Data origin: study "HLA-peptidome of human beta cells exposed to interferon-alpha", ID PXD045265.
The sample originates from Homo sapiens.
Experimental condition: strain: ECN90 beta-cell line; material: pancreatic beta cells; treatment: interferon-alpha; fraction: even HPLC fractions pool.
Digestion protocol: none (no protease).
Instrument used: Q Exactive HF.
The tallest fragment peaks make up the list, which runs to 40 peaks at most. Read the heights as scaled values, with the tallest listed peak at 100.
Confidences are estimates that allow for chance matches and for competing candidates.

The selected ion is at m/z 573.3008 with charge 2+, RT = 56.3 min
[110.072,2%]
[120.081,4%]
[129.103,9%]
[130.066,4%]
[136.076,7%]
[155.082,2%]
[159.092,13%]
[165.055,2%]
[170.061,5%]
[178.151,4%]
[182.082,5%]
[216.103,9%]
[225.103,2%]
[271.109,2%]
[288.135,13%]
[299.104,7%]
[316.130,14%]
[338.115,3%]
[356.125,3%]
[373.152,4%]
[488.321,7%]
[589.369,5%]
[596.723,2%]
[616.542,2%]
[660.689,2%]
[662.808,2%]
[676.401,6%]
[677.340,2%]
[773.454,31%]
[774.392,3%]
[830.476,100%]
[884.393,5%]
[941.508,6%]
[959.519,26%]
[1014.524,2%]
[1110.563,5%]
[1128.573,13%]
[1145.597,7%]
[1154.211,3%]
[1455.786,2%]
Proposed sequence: WEGPSTSRIL, 99%
Modifications: none | Matched intensity: 69% | Source protein: MAGE-like protein 2 (MAGEL2, Q9UJ55) | Protein positions: 946-955 | Observed mass: 1144.587 Da | Order not fixed by the main ion series: S7-L10
Explained peaks:
155.082,internal-GP
159.092,immonium W
288.135,a(2)
316.130,b(2)
373.152,b(3)
488.321,y(4)
589.369,y(5)
676.401,y(6)
773.454,y(7)
830.476,y(8)
884.393,b(8)-NH3
941.508,y(9)-H2O
959.519,y(9)
1145.597,precursor